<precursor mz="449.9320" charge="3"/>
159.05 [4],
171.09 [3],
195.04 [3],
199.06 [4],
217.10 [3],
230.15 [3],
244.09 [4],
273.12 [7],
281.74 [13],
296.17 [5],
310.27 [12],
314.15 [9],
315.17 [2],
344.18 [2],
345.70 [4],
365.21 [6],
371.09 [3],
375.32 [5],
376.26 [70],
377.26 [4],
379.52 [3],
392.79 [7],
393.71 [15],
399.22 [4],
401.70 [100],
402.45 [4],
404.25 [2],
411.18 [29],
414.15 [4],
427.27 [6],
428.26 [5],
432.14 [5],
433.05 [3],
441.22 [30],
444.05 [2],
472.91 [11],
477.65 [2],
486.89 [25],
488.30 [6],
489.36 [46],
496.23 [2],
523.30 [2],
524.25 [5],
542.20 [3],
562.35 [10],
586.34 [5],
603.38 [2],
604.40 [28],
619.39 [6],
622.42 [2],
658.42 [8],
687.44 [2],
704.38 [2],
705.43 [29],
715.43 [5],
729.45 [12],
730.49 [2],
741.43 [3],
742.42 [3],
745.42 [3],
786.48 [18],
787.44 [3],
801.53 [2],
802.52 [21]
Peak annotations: y5-18(2+) or y5-17(2+) at 401.70, y1 at 376.26, b6(2+) at 486.89, b5 at 786.48, b5(2+) at 393.71, y2(2+) at 281.74, b4 at 729.45, y3(2+) at 310.27, y2 at 562.35, b3 at 658.42, y3 at 619.39, b4(2+) at 365.21, imm. W at 159.05, y4(2+) at 345.70, y1 M+1 at 377.26, b5 M+1 at 787.44, b4 M+1 at 730.49
Sequence: [TMT6plex]-LWEAGWK[TMT6plex]
P(correct): 0.90
Close rivals: none in contention
Error: -0.8 ppm; Matched intensity: 48%; Bond coverage: 4 of 6; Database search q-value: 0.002; Taxon: Homo sapiens; Order not fixed by the main ion series: L1-E3

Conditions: The sample derives from Homo sapiens. Recorded for this sample: fraction: 2. The digesting enzyme was trypsin. Spectra were acquired by CID fragmentation; the instrument was Orbitrap Fusion Lumos. Fragment masses are of low resolution, good to about 0.5 m/z.